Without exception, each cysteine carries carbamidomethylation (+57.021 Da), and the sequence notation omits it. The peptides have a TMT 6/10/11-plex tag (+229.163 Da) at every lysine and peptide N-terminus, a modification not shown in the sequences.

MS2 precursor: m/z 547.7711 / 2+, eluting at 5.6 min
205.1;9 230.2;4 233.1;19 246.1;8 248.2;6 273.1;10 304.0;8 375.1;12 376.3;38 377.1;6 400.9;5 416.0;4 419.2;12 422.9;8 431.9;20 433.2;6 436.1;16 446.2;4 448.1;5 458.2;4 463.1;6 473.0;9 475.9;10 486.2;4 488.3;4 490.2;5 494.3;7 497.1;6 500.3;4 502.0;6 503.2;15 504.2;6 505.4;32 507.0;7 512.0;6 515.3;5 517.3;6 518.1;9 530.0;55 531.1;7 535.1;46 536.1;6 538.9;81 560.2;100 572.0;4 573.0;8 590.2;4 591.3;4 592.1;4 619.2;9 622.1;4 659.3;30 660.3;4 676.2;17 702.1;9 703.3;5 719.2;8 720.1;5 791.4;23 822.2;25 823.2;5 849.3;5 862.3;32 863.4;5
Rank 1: M[Oxidation]VAEDER
Posterior probability: 0.75
Lower-ranked matches: AM[Oxidation]EVDER (prob. 0.10)
Observed mass: 1093.528 Da
Fragment matches for the leading candidate: 304.0 [y2], 419.2 [y3], 619.2 [y5], 676.2 [b4], 791.4 [b5], 458.2 [b2-H2O], 538.9 [precursor-H2O^2+]

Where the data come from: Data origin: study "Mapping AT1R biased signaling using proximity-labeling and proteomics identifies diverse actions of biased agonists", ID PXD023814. Sample from Homo sapiens. The sample: material: cells (streptavidin-enriched proximity-labeled proteins); genotype: doxycycline-inducible AT1R-APEX overexpression; extract: biotin-streptavidin enrichment; method: TMT multiplexed labeling, Orbitrap. Enzymatic digestion was performed using trypsin. The fragmentation method was CID. Fragments were measured at unit resolution, so match them within 0.5 m/z.